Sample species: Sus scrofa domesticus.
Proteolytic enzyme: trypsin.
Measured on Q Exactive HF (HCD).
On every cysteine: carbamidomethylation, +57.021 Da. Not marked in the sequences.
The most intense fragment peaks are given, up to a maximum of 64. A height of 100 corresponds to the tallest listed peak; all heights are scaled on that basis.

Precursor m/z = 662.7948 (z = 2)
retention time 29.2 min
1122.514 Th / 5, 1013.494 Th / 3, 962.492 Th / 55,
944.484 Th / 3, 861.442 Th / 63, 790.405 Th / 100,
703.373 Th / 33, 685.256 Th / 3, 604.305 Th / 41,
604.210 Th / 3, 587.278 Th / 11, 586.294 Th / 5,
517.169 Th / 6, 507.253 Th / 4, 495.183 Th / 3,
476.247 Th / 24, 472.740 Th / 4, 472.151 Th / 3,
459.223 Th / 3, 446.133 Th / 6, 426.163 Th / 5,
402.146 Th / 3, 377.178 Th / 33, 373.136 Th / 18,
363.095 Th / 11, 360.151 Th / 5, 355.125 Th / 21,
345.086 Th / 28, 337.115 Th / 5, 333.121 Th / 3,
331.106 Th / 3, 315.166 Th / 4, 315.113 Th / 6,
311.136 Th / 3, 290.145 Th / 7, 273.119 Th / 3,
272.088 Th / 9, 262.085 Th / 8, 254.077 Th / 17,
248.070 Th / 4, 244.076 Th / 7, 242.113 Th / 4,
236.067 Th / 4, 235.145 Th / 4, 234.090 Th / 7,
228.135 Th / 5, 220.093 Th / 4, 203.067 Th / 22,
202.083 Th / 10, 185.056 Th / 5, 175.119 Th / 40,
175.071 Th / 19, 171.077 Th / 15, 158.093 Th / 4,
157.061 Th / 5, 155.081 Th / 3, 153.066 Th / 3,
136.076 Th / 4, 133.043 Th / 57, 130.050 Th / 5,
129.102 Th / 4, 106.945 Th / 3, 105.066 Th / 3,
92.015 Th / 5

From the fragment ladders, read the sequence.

The uncharged mass of the precursor at m/z 662.7948 (2+) is 1323.575 Da.

For the y series, read from the C-terminus and start from water plus a proton (19.018):
y1 175.119: +156.101 = R
y2 290.145: +115.026 = D
y3 377.178: +87.033 = S
y4 476.247: +99.069 = V
y5 604.305: +128.058 = Q
y6 703.373: +99.068 = V
y7 790.405: +87.032 = S
y8 861.442: +71.037 = A
y9 962.492: +101.050 = T
y10 1122.514: +160.022 = C(+57.02)
Going from the last y ion to the whole peptide (MH+): 202.07 = maybe A + M, or D + S; order not shown

Starting from a proton (1.007), the b series reads from the N-terminus:
b2 203.067: +202.060 = maybe A + M, or D + S; order not shown
b3 363.095: +160.028 = C(+57.02)

Partial sequence: <202.060>CTASVQVSDR.

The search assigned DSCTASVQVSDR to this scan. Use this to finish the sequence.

DS weighs 202.059, for the gap of 202.060.
Peptide mass: 1323.572 Da (calculated).

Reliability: high
Peak labels:
- 175.119: y1
- 290.145: y2
- 377.178: y3
- 476.247: y4
- 604.305: y5
- 703.373: y6
- 790.405: y7
- 861.442: y8
- 962.492: y9
- 1122.514: y10
- 203.067: b2
- 363.095: b3
- 158.093: y1-NH3
- 273.119: y2-NH3
- 360.151: y3-NH3
- 459.223: y4-NH3
- 586.294: y5-H2O
- 587.278: y5-NH3
- 944.484: y9-H2O
- 472.740: y9-H2O 2+
- 185.056: b2-H2O
- 345.086: b3-H2O
- 446.133: b4-H2O
- 517.169: b5-H2O
- 175.071: a2
- 228.135: int. VQ
- 234.090: int. CT-CO
- 244.076: int. CT-H2O
- 248.070: int. SC
- 262.085: int. CT
- 315.113: int. CTA-H2O
- 315.166: int. SVQ
- 333.121: int. CTA
- 133.043: imm. C(cam)